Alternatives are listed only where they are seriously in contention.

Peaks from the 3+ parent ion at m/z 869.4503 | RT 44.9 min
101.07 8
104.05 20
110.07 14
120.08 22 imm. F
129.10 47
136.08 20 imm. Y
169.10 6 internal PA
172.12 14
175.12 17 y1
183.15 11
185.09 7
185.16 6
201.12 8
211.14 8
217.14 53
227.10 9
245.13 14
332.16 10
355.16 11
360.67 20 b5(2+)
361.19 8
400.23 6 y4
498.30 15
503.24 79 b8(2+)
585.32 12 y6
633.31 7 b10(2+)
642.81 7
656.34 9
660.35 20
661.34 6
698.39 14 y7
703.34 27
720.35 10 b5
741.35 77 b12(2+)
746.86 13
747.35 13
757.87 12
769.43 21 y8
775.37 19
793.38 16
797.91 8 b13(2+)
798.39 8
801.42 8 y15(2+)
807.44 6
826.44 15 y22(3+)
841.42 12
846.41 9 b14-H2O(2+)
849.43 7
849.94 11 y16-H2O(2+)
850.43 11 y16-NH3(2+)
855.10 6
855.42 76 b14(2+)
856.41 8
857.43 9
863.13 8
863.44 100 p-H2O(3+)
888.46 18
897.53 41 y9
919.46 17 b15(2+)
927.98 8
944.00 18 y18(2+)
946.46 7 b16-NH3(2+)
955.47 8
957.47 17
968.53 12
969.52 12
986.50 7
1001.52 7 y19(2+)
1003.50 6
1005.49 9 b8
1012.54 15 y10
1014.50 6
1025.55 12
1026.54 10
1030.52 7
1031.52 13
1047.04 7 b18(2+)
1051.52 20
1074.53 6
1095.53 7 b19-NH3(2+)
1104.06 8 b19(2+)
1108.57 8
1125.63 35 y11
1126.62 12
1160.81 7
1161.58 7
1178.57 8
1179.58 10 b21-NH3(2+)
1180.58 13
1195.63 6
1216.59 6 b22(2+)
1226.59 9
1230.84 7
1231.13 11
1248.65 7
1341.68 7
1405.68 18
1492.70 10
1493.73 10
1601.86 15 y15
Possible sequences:
1) ERYRDLGDFITDLDKAIANPAGR	99%
Mods: none; Theoretical neutral mass: 2605.3249 Da; Explained intensity: 49%; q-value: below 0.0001; From protein: Serine/threonine protein kinase (Amuc_0196, B2UM91); Precursor neutral mass: 2605.329 Da

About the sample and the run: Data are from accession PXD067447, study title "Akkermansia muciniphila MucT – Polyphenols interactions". The sample is from Akkermansia muciniphila ATCC BAA-835. The sample: strain: MucT (ATCC BAA-835); material: cells; medium: basal medium; treatment: vehicle control; time: 21 h. The proteins were cleaved with trypsin. Fragmentation was carried out by HCD, with Orbitrap Exploris 480 as the instrument.